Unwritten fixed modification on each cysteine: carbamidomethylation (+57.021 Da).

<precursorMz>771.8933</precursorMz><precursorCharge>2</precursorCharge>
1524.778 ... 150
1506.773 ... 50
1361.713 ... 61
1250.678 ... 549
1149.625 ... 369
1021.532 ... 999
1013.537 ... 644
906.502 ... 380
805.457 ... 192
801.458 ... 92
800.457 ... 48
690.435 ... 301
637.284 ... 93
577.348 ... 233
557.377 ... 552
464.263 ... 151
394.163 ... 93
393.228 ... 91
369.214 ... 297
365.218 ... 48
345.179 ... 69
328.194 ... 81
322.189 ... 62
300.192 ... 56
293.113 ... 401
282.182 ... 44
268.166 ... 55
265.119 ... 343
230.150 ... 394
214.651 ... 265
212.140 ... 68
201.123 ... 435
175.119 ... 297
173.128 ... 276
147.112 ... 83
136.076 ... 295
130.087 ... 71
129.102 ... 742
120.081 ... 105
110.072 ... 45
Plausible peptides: {"YETKDTDILAAFR": "firm"}
PTMs: none
Chemical formula: C69H107N17O23
Monoisotopic mass: 1541.7726 Da
Precursor mass error: -0.3 ppm
Cleavage: one end was not made by the enzyme
Ion assignments:
* 120.08 = F immonium
* 136.08 = Y immonium
* 175.12 = y1
* 212.14 = int. TK-H2O
* 230.15 = int. TK
* 265.12 = a2
* 293.11 = b2
* 322.19 = y2
* 345.18 = int. TKD
* 393.23 = y3
* 394.16 = b3
* 464.26 = y4
* 577.35 = y5
* 637.28 = b5
* 690.44 = y6
* 805.46 = y7
* 906.50 = y8
* 1021.53 = y9
* 1149.63 = y10
* 1250.68 = y11
* 1361.71 = y12-H2O

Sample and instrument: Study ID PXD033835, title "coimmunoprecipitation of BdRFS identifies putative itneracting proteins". Sample species: Brachypodium distachyon. Sample details: material: leaf; health: healthy; extract: co-immunoprecipitation eluate, in-gel trypsin digest. Digestion was done with trypsin. The data come from Q Exactive HF. Note that fragments of known charge are reported as if singly charged.